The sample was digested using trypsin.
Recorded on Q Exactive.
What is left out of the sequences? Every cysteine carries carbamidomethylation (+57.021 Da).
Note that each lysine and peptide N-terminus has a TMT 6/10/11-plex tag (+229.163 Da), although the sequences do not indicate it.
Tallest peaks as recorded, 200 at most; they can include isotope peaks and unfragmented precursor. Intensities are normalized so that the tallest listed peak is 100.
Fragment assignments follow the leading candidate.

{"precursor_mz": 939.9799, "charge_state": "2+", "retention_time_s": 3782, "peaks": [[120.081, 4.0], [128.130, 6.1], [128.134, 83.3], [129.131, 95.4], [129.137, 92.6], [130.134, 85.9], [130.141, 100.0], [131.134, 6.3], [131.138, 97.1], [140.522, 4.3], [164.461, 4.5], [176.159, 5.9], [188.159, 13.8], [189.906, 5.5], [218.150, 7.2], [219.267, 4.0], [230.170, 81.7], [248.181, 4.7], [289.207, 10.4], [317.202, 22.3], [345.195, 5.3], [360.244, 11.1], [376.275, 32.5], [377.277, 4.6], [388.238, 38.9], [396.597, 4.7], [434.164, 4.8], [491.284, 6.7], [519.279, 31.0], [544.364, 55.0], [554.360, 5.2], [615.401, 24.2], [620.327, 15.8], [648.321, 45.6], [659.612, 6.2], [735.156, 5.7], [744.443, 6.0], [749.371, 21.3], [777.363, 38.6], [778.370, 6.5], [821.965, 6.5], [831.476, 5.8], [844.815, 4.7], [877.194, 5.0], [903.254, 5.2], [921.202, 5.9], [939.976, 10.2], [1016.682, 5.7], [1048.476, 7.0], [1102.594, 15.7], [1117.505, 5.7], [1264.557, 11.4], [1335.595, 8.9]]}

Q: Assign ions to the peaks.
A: 128.130 is reporter ion; 128.134 is reporter ion; 129.131 is reporter ion; 129.137 is reporter ion; 130.134 is reporter ion; 130.141 is reporter ion; 131.134 is reporter ion; 131.138 is reporter ion; 230.170 is tag ion; 289.207 is a1; 317.202 is b1; 360.244 is a2; 376.275 is y1; 377.277 is y1 isotope; 388.238 is b2; 491.284 is a3; 519.279 is b3; 544.364 is y3; 615.401 is y4; 620.327 is a4; 648.321 is b4; 744.443 is y5; 749.371 is a5; 777.363 is b5; 778.370 is b5 isotope; 831.476 is y6; 939.976 is parent 2+; 1048.476 is b8; 1102.594 is y9; 1117.505 is b9-H2O; 1264.557 is b10; 1335.595 is b11

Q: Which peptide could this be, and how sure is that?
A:
1. SAMEEPSSSEAPAK | very strong, 99%

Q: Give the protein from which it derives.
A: Pleckstrin homology domain-containing family G member 3 (PLEKHG3, A1L390), residues 34 to 47.